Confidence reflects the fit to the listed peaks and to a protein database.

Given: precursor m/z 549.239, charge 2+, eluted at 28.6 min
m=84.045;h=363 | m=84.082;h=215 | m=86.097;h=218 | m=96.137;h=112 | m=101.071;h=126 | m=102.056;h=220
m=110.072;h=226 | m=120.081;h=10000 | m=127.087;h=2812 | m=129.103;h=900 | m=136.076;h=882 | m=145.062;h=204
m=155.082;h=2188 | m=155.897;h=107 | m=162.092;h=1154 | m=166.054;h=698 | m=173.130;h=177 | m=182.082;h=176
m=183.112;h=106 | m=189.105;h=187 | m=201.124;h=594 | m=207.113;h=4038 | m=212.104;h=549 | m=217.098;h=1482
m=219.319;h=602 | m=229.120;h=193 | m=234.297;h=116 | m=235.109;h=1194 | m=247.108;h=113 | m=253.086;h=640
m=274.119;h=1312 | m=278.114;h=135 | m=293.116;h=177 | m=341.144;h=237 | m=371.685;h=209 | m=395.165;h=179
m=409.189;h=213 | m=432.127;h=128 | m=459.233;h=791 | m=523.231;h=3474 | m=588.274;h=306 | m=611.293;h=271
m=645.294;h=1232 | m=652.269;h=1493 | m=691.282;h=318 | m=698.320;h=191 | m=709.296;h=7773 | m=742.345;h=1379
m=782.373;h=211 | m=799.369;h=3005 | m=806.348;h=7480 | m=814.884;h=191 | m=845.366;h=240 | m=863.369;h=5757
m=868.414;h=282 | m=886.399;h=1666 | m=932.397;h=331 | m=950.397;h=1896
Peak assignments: 166.054 is y1 | 253.086 is y2 | 409.189 is y3 | 523.231 is y4 | 652.269 is y5 | 709.296 is y6 | 806.348 is y7 | 863.369 is y8 | 950.397 is y9 | 235.109 is b2 | 459.233 is y4-CH4SO | 588.274 is y5-CH4SO | 645.294 is y6-CH4SO | 691.282 is y6-H2O | 742.345 is y7-CH4SO | 395.165 is y7-NH3++ | 799.369 is y8-CH4SO | 845.366 is y8-H2O | 886.399 is y9-CH4SO | 932.397 is y9-H2O | 217.098 is b2-H2O | 274.119 is b3-H2O | 207.113 is a2 | 127.087 is internal GP-CO | 145.062 is internal SG | 155.082 is internal GP | 212.104 is internal GPG | 341.144 is internal GPGE | 84.045 is imm(E-H2O) | 102.056 is imm(E) | 120.081 is imm(F)
Candidates:
  FSGPGENRSM(ox)	secure
PTMs: oxidation on M10; Theoretical neutral mass: 1096.4608 Da; Share of listed intensity explained: 89%; Cleavages seen: 9 of 9; Protein: RNA-binding protein EWS (EWSR1, Q01844); Organism: Homo sapiens; Residues whose order the peaks leave open: none

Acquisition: The sample was obtained from Homo sapiens. Sample details: extract: MHC class I immunoprecipitated peptides. Digestion enzyme: none used. Mass spectrometer used: orbitrap.